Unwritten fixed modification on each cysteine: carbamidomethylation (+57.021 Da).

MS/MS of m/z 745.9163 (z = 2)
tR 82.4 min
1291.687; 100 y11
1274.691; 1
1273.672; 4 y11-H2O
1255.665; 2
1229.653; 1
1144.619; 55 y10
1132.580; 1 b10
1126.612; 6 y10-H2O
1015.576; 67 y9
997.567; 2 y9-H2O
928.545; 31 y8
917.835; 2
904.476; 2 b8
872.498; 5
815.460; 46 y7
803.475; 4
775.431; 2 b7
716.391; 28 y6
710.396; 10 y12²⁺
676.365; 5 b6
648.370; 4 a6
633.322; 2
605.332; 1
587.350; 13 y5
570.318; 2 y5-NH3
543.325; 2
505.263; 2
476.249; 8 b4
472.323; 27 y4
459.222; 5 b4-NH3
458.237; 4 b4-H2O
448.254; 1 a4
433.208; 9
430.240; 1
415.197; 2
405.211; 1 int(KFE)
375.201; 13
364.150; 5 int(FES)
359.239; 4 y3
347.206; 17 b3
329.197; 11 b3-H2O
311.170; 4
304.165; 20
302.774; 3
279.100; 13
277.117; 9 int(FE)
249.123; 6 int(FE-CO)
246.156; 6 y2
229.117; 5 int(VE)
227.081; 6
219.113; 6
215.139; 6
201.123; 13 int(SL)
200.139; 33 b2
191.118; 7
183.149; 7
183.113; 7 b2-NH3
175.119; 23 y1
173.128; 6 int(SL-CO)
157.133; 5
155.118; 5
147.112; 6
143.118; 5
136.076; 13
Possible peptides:
1. AKFESLVEDLIAR: 99%
Modifications: none
Chemical formula: C67H111N17O21
Share of listed intensity explained: 79%
Measured neutral mass: 1489.818 Da

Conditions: Proteins were proteolysed with trypsin. What were the spectra measured on? Q Exactive.